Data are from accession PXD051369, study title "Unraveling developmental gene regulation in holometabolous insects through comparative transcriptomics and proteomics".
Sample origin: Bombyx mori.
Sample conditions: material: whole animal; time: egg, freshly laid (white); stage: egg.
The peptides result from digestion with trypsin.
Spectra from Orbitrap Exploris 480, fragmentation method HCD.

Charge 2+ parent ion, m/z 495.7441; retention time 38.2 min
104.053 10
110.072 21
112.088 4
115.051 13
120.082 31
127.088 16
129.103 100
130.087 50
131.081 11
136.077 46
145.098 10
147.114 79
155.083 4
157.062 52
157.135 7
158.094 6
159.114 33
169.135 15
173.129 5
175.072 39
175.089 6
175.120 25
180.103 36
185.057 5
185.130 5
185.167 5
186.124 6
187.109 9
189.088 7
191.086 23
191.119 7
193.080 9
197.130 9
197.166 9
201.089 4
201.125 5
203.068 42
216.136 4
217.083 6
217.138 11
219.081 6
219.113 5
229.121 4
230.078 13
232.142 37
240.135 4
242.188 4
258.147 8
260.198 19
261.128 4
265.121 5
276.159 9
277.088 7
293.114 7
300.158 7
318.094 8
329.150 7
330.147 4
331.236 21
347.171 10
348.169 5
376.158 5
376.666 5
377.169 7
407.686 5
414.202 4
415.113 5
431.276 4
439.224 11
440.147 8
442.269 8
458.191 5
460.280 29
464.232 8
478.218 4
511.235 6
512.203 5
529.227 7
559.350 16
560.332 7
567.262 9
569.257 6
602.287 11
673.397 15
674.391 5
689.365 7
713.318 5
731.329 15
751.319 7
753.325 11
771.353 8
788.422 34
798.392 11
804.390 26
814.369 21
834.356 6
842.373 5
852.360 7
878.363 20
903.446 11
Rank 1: SDDNVEALK, probability 99%
Mods: none
Molecular formula: C40H67N11O18
Theoretical neutral mass: 989.4666 Da
Mass error: +7.2 ppm
Intensity explained: 37%
Backbone bonds with an ion: 8 of 8
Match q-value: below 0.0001
Protein: Adenylate kinase (100329147, D2Y062)
Location: 179-187
Measured neutral mass: 989.474 Da
Matched peaks: {"147.114": "y1", "260.198": "y2", "331.236": "y3", "460.280": "y4", "559.350": "y5", "673.397": "y6", "788.422": "y7", "903.446": "y8", "203.068": "b2", "318.094": "b3", "129.103": "y1-H2O", "130.087": "y1-NH3", "242.188": "y2-H2O", "442.269": "y4-H2O", "185.057": "b2-H2O", "415.113": "b4-NH3", "175.072": "a2", "300.158": "internal VEA", "329.150": "internal DNV", "414.202": "internal NVEA", "458.191": "internal DNVE"}
Further peaks fit a co-eluting peptide: IM[+15.9949]EYYEK, charge 2, m/z 496.23; its peaks: b2 261.128, y2 276.159, y3 439.224, y4 602.287, y5 731.329, y6 878.363